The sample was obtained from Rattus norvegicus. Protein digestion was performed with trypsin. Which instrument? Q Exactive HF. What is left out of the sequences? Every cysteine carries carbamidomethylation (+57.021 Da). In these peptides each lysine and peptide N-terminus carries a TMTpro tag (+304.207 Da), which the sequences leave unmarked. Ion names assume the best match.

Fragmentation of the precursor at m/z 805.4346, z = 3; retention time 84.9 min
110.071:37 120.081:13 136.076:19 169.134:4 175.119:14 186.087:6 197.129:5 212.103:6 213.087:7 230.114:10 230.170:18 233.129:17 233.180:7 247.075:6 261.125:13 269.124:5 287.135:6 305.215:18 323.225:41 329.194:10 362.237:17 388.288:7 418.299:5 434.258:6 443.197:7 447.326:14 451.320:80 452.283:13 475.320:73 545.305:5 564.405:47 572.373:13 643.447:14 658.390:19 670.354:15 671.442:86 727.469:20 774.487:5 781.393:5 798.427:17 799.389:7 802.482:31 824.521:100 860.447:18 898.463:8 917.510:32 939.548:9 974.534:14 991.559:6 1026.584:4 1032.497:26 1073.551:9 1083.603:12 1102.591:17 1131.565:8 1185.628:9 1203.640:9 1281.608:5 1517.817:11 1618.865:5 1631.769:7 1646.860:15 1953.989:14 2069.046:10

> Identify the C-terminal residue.
That is lysine (K).

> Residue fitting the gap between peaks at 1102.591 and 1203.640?
The observed gap, 101.049, agrees with the residue mass of threonine (T), 101.048.

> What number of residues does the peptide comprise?
The peptide has 17 residues.

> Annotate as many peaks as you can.
y1 451.32, y2 564.41, y3 727.47, y4 824.52, y5 939.55, y6 1026.58, y7 1083.60, b1 362.24, b2 475.32, b3 572.37, b4 671.44, b5 802.48, b6 917.51, b7 974.53, b8 1102.59, b9 1203.64, b9-18 1185.63, a2 447.33, a4 643.45, a5 774.49, internal PV-28 169.13, internal GQ 186.09, internal PV 197.13, internal QT-18 212.10, internal DP 213.09, internal QT 230.11, internal PY-28 233.13, internal MD 247.08, internal PY 261.13, internal GQT-18 269.12, internal GQT 287.14, internal PVMD 443.20, Y immonium 136.08, cleaved tag 305.22

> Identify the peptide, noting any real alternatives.
GLPVMDGQTQGSDPYIK (99%)